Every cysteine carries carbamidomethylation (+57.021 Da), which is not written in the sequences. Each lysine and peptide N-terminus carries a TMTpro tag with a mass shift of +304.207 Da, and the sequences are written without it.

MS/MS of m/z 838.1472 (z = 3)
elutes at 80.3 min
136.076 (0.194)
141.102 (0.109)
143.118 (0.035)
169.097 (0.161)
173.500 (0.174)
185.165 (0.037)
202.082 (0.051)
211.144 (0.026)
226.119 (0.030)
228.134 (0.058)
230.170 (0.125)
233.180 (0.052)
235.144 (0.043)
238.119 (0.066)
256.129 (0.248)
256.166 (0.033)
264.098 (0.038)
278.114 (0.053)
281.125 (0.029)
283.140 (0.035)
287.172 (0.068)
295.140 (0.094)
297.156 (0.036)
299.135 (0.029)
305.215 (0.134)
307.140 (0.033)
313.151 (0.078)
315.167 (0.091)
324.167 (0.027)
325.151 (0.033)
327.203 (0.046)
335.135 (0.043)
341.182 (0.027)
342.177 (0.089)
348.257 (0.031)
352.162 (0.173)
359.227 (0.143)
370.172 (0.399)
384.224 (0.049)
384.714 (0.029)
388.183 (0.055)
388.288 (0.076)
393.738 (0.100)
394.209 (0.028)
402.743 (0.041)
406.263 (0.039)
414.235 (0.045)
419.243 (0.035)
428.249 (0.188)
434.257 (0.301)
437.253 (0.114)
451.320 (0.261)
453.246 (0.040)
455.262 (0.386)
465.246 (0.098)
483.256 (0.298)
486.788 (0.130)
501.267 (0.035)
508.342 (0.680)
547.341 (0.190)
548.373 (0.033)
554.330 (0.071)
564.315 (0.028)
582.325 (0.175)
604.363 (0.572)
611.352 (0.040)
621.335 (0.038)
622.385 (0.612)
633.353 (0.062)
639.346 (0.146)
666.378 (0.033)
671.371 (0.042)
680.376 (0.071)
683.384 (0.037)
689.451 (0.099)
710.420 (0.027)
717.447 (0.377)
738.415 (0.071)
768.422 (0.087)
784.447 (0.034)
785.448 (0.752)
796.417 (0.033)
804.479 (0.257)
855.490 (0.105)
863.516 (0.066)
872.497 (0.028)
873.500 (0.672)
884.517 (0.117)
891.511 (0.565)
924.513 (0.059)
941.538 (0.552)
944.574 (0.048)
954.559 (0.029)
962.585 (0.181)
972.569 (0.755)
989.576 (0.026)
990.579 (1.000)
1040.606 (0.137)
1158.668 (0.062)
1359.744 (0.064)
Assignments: y1 at 451.32, y2 at 508.34, y3 at 622.39, y4 at 785.45, y5 at 884.52, y6 at 941.54, y7 at 1040.61, b1 at 434.26, b2 at 547.34, b3 at 604.36, b4 at 717.45, b5 at 804.48, b6 at 891.51, b7 at 990.58, b9 at 1158.67, b12 at 1359.74, y4-NH3 at 768.42, y4-NH3^2+ at 384.71, y6-NH3 at 924.51, b6-H2O at 873.50, b7-H2O at 972.57, a1 at 406.26, a4 at 689.45, a6 at 863.52, a7 at 962.59, int(PA-CO) at 141.10, int(PA) at 169.10, int(SGG) at 202.08, int(GGL) at 228.13, int(PAS-H2O) at 238.12, int(PAS) at 256.13, int(VGV) at 256.17, int(YN) at 278.11, int(PASG) at 313.15, int(SGGL) at 315.17, int(GGLV) at 327.20, int(YNG) at 335.14, int(PASGG) at 370.17, int(PASGGL) at 483.26, imm Y at 136.08, intact tag at 305.22
Rank 1: ELGLSSVPASGGLVGVYNGK 99%
Formula: C100[13C]14H188N24[15N]4O34; Theoretical neutral mass: 2511.4194 Da; Bonds covered: 16 of 19; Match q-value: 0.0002; Source protein: Prenylcysteine oxidase 1 (Pcyox1, Q99ML5); Residues: 105-124; Protein's organism: Rattus norvegicus

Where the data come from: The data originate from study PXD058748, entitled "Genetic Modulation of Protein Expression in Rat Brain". The sample originates from Rattus norvegicus. Sample details: material: whole brain. The proteins had been digested by trypsin. Peptides were fragmented with HCD and the spectra were recorded on Orbitrap Fusion.